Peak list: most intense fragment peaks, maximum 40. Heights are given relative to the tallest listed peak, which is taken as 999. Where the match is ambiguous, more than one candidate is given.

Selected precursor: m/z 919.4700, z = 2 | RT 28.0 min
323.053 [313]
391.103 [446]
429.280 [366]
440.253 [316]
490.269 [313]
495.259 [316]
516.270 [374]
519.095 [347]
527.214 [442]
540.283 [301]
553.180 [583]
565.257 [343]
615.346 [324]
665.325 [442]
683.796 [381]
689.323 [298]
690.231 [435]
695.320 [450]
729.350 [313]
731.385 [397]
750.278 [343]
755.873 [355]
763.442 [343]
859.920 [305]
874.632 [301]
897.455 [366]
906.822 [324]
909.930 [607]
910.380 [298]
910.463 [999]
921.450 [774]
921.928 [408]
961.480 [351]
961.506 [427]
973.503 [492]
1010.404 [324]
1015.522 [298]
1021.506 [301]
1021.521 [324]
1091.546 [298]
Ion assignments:
- b4-NH3+, 440.253
- b6+, 615.346
- y6+, 665.325
- prec-H2O++, 910.463
- b10+, 973.503
- y10+, 1021.521
- y11-NH3+, 1091.546
Match: KSQISADSGVSLTSSSQR 60%

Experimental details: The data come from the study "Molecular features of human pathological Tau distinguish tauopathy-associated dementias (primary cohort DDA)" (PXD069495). The sample was obtained from Homo sapiens. The sample: material: cerebral cortex; clinical group: chronic traumatic encephalopathy; extract: sarkosyl-insoluble fraction. Proteolysis: trypsin. The mass spectrometer used for acquisition was timsTOF Pro.